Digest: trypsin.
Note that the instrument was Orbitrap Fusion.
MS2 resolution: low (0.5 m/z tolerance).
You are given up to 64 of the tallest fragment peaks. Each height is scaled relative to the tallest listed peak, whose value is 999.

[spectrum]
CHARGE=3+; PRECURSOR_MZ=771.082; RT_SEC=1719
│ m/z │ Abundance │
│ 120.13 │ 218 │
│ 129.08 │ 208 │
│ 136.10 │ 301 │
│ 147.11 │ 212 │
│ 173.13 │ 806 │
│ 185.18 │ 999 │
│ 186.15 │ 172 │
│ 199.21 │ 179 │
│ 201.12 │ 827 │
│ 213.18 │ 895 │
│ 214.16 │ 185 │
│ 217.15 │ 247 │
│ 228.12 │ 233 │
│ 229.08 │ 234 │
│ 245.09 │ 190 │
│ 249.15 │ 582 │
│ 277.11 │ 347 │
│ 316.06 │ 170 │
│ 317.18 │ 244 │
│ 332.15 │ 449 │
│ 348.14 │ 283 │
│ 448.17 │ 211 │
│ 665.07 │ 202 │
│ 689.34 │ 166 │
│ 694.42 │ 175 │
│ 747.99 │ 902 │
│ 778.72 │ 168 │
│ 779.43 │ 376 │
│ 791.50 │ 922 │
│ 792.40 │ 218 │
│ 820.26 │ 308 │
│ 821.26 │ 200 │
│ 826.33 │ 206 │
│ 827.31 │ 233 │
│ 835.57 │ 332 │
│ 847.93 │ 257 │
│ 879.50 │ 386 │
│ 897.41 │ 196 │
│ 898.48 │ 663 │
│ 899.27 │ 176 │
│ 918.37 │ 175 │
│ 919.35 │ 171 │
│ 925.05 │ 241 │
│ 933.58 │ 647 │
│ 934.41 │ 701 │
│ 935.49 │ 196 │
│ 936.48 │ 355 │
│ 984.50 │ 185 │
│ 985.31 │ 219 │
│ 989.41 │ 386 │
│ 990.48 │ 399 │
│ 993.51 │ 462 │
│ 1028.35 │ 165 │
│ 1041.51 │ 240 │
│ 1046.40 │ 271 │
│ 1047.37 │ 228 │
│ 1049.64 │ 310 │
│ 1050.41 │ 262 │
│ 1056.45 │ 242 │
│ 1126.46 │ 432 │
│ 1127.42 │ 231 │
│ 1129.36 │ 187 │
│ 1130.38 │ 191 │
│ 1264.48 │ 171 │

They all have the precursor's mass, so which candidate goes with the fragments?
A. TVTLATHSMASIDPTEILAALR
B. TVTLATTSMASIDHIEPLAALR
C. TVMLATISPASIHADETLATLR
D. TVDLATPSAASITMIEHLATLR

C, TVMLATISPASIHADETLATLR. How many b and y ions match? 3 for A, 2 for B, 13 for C and 4 for D.

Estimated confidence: 0.99
Marked peaks:
ion	m/z
a2+	173.13
b2+	201.12
b3+	332.15
y14++	747.99
y15++	791.50
y16++	847.93
y17++	898.48
y8+	918.37
y18-H2O++	925.05
y18++	934.41
b10+	985.31
y9+	989.41
y19++	990.48
y20++	1056.45
y10+	1126.46
y10+ isotope	1127.42